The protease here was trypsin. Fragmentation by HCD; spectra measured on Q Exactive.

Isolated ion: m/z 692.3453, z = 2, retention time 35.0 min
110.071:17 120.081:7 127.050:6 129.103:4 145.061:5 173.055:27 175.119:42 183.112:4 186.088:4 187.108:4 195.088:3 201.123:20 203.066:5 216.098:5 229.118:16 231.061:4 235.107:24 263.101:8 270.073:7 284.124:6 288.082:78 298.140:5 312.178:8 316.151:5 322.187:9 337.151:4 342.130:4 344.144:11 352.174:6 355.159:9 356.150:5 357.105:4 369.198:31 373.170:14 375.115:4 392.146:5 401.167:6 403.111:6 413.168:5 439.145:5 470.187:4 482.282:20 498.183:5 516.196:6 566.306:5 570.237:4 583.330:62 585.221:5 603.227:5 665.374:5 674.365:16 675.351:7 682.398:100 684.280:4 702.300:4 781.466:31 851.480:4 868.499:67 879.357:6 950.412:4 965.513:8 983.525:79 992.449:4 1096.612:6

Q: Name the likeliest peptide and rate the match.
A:
1. GDDLDSVVTLGHR [almost certain, 99%]

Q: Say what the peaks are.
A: Imm-H at 110.071, a2 at 145.061, b2 at 173.055, y1 at 175.119, int(VT-H2O) at 183.112, int(SV) at 187.108, int(GH) at 195.088, int(VT) at 201.123, int(DS) at 203.066, int(DL) at 229.118, int(DD) at 231.061, b3-H2O at 270.073, b3 at 288.082, int(LDS-H2O) at 298.140, y2 at 312.178, int(LDS) at 316.151, int(DDL) at 344.144, y3-NH3 at 352.174, y3 at 369.198, a4 at 373.170, b4 at 401.167, y4 at 482.282, b5-H2O at 498.183, b5 at 516.196, y5-NH3 at 566.306, y5 at 583.330, b6 at 603.227, y6-NH3 at 665.374, y6 at 682.398, b7-H2O at 684.280, b7 at 702.300, y7 at 781.466, y8-NH3 at 851.480, y8 at 868.499, y9-H2O at 965.513, y9 at 983.525, y10 at 1096.612

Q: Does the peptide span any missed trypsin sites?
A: The peptide contains none.